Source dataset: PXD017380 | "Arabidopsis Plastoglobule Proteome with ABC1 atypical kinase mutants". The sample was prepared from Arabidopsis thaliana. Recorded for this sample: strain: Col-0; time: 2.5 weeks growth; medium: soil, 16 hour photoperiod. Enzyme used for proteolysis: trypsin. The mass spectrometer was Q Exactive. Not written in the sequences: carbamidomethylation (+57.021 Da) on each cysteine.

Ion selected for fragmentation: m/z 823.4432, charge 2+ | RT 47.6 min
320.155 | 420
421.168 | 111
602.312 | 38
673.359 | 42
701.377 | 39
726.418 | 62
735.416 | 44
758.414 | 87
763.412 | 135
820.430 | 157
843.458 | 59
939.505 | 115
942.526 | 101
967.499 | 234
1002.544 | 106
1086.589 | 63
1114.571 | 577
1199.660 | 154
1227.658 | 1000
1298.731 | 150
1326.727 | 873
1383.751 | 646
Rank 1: GVEVGLAHGFFLVGPF
P(correct): 0.90
Molecular formula: C81H116N18O19 | Calculated monoisotopic mass: 1644.8664 Da | Mass error: +3.3 ppm | Explained intensity: 86% | Bonds covered: 7 of 15 | Source protein: Photosystem I reaction center subunit XI, chloroplastic (PSAL, Q9SUI4) | Position in protein: 104-119 | Protein's organism: Arabidopsis thaliana | Measured neutral mass: 1644.872 Da | Peptide ends: one end was not made by the enzyme
Labelled peaks: 320.16 -> y(3), 763.41 -> b(8), 820.43 -> b(9), 967.50 -> b(10), 1114.57 -> b(11), 1227.66 -> b(12), 1326.73 -> b(13), 1383.75 -> b(14), 735.42 -> a(8), 939.51 -> a(10), 1199.66 -> a(12), 1298.73 -> a(13)